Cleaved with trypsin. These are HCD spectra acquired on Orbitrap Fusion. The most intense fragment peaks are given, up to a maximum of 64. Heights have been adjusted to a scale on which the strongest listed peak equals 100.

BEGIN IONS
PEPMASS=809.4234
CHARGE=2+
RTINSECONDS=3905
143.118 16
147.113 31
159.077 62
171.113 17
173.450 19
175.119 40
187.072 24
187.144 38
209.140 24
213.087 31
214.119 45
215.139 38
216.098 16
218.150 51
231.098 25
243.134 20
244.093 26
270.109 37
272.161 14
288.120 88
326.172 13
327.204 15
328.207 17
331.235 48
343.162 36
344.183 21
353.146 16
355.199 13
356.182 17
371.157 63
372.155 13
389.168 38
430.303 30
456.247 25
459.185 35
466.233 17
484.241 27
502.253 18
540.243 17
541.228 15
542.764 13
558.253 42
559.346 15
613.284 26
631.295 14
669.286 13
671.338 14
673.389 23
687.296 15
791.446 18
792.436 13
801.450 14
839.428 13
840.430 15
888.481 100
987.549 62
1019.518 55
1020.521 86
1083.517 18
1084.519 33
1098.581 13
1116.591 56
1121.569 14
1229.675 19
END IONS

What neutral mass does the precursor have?
By the relation M = (m/z − 1.00728) × 2, M is 1616.832 Da.

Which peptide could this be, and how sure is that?
TGETLEVSQNEVIAK, 99%

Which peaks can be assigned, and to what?
888.481 = y8, 288.120 = b3, 371.157 = b4-H2O, 987.549 = y9, 159.077 = b2, 1116.591 = y10, 218.150 = y2, 331.235 = y3, 187.144 = internal TL-CO, 215.139 = internal TL, 389.168 = b4, 270.109 = b3-H2O, 343.162 = internal NEV, 459.185 = internal SQNE, 213.087 = internal ET-H2O, 147.113 = y1, 430.303 = y4, 484.241 = b5-H2O, 244.093 = internal NE, 613.284 = b6-H2O, 231.098 = internal ET, 456.247 = internal NEVI, 187.072 = internal GE, 673.389 = y6, 344.183 = internal ETL, 243.134 = internal LE, 1229.675 = y11, 502.253 = b5, 216.098 = internal SQ, 559.346 = y5, 801.450 = y7, 631.295 = b6, 1098.581 = y10-H2O, 372.155 = internal QNE, 326.172 = internal ETL-H2O

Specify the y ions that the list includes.
y1, y2, y3, y4, y5, y6, y7, y8, y9, y10 and y11.